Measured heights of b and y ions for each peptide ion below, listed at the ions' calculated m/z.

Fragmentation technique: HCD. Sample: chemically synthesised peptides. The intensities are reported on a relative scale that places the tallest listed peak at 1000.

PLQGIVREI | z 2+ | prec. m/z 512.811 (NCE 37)
- 132.102 ... 91 y1
- 211.144 ... 299 b2
- 339.203 ... 91 b3
- 396.224 ... 26 b4
- 417.246 ... 104 y3
- 516.314 ... 169 y4
- 629.398 ... 91 y5
- 686.420 ... 779 y6
- 814.478 ... 1000 y7
- 893.520 ... 26 b8
- 927.562 ... 545 y8

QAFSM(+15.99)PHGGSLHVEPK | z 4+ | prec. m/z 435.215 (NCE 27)
- 147.113 ... 120 y1
- 200.103 ... 50 b2
- 244.166 ... 970 y2
- 305.171 ... 140 y5++
- 354.189 ... 70 y10+++
- 373.208 ... 60 y3
- 386.540 ... 310 y11+++
- 435.552 ... 240 y12+++
- 462.251 ... 180 y9++
- 464.563 ... 1000 y13+++
- 472.277 ... 240 y4
- 513.586 ... 660 y14+++
- 530.780 ... 300 y10++
- 537.265 ... 20 y15+++
- 579.307 ... 820 y11++
- 609.336 ... 90 y5
- 652.824 ... 90 y12++
- 696.340 ... 350 y13++
- 769.875 ... 30 y14++
- 923.495 ... 140 y9

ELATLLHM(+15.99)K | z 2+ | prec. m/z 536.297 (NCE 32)
- 147.113 ... 120 y1
- 243.134 ... 660 b2
- 294.148 ... 550 y2
- 314.171 ... 140 b3
- 329.191 ... 90 y5++
- 379.715 ... 310 y6++
- 415.234 ... 480 y7++
- 431.207 ... 740 y3
- 471.776 ... 160 y8++
- 528.303 ... 40 b5
- 544.291 ... 710 y4
- 641.387 ... 20 b6
- 657.375 ... 490 y5
- 758.423 ... 680 y6
- 778.446 ... 40 b7
- 829.460 ... 1000 y7
- 925.481 ... 40 b8
- 942.544 ... 20 y8

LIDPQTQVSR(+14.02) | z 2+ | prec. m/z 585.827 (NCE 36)
- 189.135 ... 90 y1
- 227.175 ... 150 b2
- 276.167 ... 90 y2
- 342.202 ... 90 b3
- 375.235 ... 90 y3
- 415.230 ... 330 y7++
- 472.743 ... 20 y8++
- 503.294 ... 130 y4
- 604.341 ... 440 y5
- 732.400 ... 170 y6
- 829.453 ... 1000 y7
- 944.480 ... 370 y8
- 1057.564 ... 20 y9

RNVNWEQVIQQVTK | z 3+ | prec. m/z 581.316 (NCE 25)
- 147.113 ... 80 y1
- 248.160 ... 130 y2
- 302.177 ... 30 y5++
- 335.675 ... 110 b5++
- 347.229 ... 60 y3
- 358.719 ... 170 y6++
- 370.220 ... 90 b3
- 400.196 ... 290 b6++
- 408.253 ... 60 y7++
- 464.225 ... 230 b7++
- 472.282 ... 90 y8++
- 475.287 ... 150 y4
- 484.263 ... 440 b4
- 513.759 ... 240 b8++
- 570.301 ... 80 b9++
- 603.346 ... 490 y5
- 629.843 ... 10 y10++
- 634.331 ... 20 b10++
- 670.342 ... 640 b5
- 698.360 ... 60 b11++
- 716.430 ... 1000 y6
- 747.894 ... 30 b12++
- 798.418 ... 60 b13++
- 799.385 ... 420 b6
- 815.499 ... 590 y7
- 927.443 ... 520 b7
- 943.557 ... 530 y8
- 1026.512 ... 230 b8
- 1072.600 ... 40 y9
- 1139.596 ... 50 b9

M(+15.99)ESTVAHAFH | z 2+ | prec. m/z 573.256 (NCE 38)
- 156.077 ... 1000 y1
- 277.085 ... 340 b2
- 303.145 ... 340 y2
- 364.117 ... 90 b3
- 374.182 ... 290 y3
- 435.217 ... 60 y8++
- 511.241 ... 290 y4
- 582.278 ... 310 y5
- 681.347 ... 150 y6
- 782.394 ... 130 y7
- 869.426 ... 260 y8

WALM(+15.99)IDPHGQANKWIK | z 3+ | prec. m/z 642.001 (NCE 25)
- 147.113 ... 12 y1
- 258.124 ... 123 b2
- 371.208 ... 25 b3
- 518.243 ... 49 b4
- 541.299 ... 25 y9++
- 589.825 ... 1000 y10++
- 631.327 ... 25 b5
- 647.339 ... 37 y11++
- 703.881 ... 111 y12++
- 746.354 ... 309 b6
- 777.398 ... 173 y13++
- 833.940 ... 358 y14++
- 869.459 ... 173 y15++
- 944.531 ... 25 y8

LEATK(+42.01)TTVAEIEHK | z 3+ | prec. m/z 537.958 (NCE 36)
- 147.113 ... 340 y1
- 243.134 ... 720 b2
- 284.172 ... 900 y2
- 314.171 ... 80 b3
- 363.693 ... 50 y6++
- 413.214 ... 180 y3
- 526.298 ... 340 y4
- 599.327 ... 160 y10++
- 655.341 ... 390 y5
- 726.378 ... 1000 y6
- 825.446 ... 470 y7
- 926.494 ... 600 y8
- 1027.542 ... 790 y9
- 1197.647 ... 70 y10